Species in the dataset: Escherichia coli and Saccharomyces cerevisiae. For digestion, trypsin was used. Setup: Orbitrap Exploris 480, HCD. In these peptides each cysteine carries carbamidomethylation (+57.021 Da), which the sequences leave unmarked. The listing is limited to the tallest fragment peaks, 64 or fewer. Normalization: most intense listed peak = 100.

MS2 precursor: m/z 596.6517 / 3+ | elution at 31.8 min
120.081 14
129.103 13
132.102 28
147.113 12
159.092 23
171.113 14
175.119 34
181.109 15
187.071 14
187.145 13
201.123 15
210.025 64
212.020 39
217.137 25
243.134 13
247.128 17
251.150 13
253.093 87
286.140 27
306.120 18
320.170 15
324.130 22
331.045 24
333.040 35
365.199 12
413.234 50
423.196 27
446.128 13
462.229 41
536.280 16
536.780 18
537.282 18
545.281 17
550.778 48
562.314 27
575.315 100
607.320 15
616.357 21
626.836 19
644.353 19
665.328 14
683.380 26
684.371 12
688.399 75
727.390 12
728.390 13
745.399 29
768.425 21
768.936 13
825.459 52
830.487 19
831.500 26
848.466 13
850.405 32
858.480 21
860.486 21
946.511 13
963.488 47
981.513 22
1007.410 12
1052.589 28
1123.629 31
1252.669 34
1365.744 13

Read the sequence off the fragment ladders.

Precursor (3+) at m/z 596.6517: neutral mass 1786.933 Da.

The y ions, taken from the C-terminus, build up from water plus a proton (19.018):
y1 175.119: +156.101 = R
y(n) 462.229: +287.110 = possibly T + W (order not shown)
y(n) 575.315: +113.086 = L/I
y(n) 688.399: +113.084 = L/I
y(n) 825.459: +137.060 = H
y(n) 1052.589: +227.130 = possibly A + R, or L/I + N, or Q + V (order not shown)
y(n) 1123.629: +71.040 = A
y(n) 1252.669: +129.040 = E
y(n) 1365.744: +113.075 = L/I
Remaining mass between the last y ion and MH+: 422.20 = a gap, left open

Beginning at a proton (1.007), read the b ions from the N-terminus:
b2 253.093: +252.086 = possibly D + H (order not shown)
b3 324.130: +71.037 = A
b4 423.196: +99.066 = V
b5 536.280: +113.084 = L/I
b6 665.328: +129.048 = E
b(n) 850.405: +185.077 = possibly A + N, or G + Q (order not shown)
b(n) 963.488: +113.083 = L/I

Across the two ladders, b 850.405 to the complement of y 1052.589: 114.05 = tentatively N, or G + G

Result: (252.086 Da)AVLEA(114.05 Da)LHLL(287.110 Da)R, incomplete where a mass is shown. L stands for leucine or isoleucine, which have the same mass.

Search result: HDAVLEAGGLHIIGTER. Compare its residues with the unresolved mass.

- HD: calculated 252.086, observed 252.086
- GG: calculated 114.043, observed 114.05
- GTE: calculated 287.112, observed 287.110
Whole peptide: calculated 1786.933 Da, measured 1786.933.

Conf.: very high, 99%
Annotated peaks: internal AV 171.113, y1 175.119, internal DA 187.071, internal LE 243.134, internal LH 251.150, b2 253.093, internal DAV 286.140, b3-H2O 306.120, b3 324.130, y7(2+) 413.234, b4 423.196, y4 462.229, b5 536.280, b11(2+) 550.778, y11(2+) 562.314, y5 575.315, b12(2+) 607.320, y12(2+) 626.836, b6 665.328, y13(2+) 683.380, y6 688.399, y15(2+) 768.425, y7 825.459, b9 850.405, b10 963.488, y10 1052.589, y11 1123.629, y12 1252.669, y13 1365.744